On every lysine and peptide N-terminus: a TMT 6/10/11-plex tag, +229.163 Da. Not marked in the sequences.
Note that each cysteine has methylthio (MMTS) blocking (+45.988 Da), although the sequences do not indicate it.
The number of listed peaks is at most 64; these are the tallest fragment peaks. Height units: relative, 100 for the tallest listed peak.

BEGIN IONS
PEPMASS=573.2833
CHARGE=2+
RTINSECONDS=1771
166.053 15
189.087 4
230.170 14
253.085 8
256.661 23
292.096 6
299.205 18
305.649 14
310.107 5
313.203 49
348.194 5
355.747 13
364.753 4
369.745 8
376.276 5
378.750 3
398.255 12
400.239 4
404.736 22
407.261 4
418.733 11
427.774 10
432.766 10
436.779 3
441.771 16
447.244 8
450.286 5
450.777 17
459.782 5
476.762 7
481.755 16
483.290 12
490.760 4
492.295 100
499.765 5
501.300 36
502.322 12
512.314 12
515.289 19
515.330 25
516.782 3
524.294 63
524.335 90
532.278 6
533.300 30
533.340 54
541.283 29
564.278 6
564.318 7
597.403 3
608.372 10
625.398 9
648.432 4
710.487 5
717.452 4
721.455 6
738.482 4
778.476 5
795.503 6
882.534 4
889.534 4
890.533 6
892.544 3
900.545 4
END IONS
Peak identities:
166.053 → y1 +M[Oxidation]
253.085 → y2 +S
310.107 → y3 +G
418.733 → b5^2
447.244 → b6^2 +G
490.760 → b7^2 +S
189.087 → y2-CH4SO
292.096 → y3-H2O
512.314 → b3-H3PO4
625.398 → b4-H3PO4
313.203 → b4-H3PO4^2
738.482 → b5-H3PO4
369.745 → b5-H3PO4^2
795.503 → b6-H3PO4
398.255 → b6-H3PO4^2
882.534 → b7-H3PO4
441.771 → b7-H3PO4^2
481.755 → b7-H2O^2
524.294 → precursor-H3PO4^2
541.283 → precursor-CH4SO^2
564.278 → precursor-H2O^2
230.170 → whole tag
Peptide candidates:
  RGS[Phospho]LLGSM[Oxidation]: very strong
PTMs: phosphorylation on S3 and oxidation on M8
Share of listed intensity explained: 33%
Protein's organism: Mus musculus
Measured neutral mass: 1144.552 Da
Termini: one end was not made by the enzyme
Residues whose order the peaks leave open: R1-L5

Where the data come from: Sample source (organism): Mus musculus. Recorded for this sample: strain: C57BL/6J; material: quadriceps muscle; extract: TiO2 phosphopeptide enrichment (acetyl-lysine flow-through); sex: male; mixed groups: young, aged, aged + Corylin, pooled reference. Protein cleavage by trypsin. Source instrument: Orbitrap Fusion Lumos.